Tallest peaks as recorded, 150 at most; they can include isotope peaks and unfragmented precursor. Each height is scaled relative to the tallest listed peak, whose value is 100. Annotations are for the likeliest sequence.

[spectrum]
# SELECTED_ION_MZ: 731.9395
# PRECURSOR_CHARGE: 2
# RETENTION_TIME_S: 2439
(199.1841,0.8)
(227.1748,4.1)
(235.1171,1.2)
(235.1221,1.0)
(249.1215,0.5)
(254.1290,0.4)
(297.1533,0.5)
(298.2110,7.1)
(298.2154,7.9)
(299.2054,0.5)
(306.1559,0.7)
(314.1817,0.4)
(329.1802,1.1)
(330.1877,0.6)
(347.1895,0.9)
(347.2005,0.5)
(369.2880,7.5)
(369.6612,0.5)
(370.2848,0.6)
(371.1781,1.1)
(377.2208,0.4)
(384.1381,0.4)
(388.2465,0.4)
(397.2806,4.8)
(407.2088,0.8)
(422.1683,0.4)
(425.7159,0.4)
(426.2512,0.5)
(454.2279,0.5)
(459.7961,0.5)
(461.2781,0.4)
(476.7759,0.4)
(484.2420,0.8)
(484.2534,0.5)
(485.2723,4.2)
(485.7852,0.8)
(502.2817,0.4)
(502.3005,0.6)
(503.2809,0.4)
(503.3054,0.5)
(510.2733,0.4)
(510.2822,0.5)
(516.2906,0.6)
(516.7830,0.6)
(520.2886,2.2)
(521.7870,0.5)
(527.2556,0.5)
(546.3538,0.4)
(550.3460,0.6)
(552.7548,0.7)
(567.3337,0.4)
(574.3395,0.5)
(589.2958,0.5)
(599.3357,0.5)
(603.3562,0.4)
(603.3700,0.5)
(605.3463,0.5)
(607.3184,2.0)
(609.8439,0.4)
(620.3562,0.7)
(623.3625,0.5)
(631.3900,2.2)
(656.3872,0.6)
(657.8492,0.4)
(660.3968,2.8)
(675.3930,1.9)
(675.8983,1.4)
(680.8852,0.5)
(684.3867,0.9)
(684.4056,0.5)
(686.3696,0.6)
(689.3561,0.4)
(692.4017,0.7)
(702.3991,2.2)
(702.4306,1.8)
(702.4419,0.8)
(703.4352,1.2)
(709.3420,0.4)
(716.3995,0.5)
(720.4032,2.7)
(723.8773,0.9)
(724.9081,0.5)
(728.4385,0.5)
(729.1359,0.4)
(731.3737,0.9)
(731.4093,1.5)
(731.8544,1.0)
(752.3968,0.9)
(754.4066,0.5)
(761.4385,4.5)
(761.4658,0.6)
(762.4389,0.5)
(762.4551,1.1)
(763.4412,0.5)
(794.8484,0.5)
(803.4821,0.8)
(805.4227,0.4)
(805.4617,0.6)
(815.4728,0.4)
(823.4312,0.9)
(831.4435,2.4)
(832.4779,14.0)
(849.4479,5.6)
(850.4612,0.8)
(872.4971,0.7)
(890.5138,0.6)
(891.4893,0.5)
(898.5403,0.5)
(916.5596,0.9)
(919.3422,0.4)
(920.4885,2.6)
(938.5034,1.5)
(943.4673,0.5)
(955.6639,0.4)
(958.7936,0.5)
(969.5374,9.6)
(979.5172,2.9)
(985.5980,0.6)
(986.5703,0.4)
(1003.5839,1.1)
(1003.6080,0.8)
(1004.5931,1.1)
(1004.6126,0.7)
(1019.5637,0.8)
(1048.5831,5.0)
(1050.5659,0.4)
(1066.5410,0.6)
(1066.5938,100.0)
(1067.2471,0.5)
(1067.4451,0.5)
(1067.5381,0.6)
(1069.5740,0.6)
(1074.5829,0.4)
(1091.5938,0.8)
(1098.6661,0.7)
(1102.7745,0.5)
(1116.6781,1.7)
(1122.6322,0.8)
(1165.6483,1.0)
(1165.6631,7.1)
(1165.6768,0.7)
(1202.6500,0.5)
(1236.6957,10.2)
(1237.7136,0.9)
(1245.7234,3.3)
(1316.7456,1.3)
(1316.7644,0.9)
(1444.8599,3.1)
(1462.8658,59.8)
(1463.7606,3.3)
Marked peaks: 347.1895 y3, 660.3968 y6, 761.4385 y7, 832.4779 y8, 969.5374 y9, 485.2723 y9^2, 1066.5938 y10, 1165.6631 y11, 1236.6957 y12, 675.3930 y13^2, 227.1748 b2, 298.2110 b3, 397.2806 b4, 631.3900 b6, 702.4306 b7, 803.4821 b8, 916.5596 b9, 1003.5839 b10, 502.3005 b10^2, 1116.6781 b11, 1245.7234 b12, 623.3625 b12^2, 1316.7456 b13, 329.1802 y3-18, 1048.5831 y10-18, 609.8439 y12-18^2, 898.5403 b9-18, 985.5980 b10-18, 1098.6661 b11-18, 199.1841 a2, 369.2880 a4, 1462.8658 p, 235.1171 internal PH, 306.1559 internal PHA, 520.2886 internal PHATL, 607.3184 internal PHATLS, 675.8983 y13^2 isotope, 703.4352 b7 isotope, 762.4389 y7 isotope, 763.4412 y7 2nd isotope, 1004.5931 b10 isotope
Rank 1: LLAVPHATLSIEAK - 0.99
Monoisotopic mass: 1461.8555 Da | Matched intensity: 75% | Bonds covered: 13 of 13 | Protein: TraR/DksA family transcriptional regulator (D1631_04570, A0A3M7TCP6) | Taxon: Chryseobacterium nematophagum | Stretches of unproven order: none

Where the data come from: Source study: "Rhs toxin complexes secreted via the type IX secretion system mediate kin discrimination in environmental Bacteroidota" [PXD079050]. Sampled organism(s): Chryseobacterium nematophagum. Sample conditions: material: culture supernatant (secreted proteins); time: overnight culture; extract: TCA precipitation. Digested with trypsin. Acquisition instrument: timsTOF HT.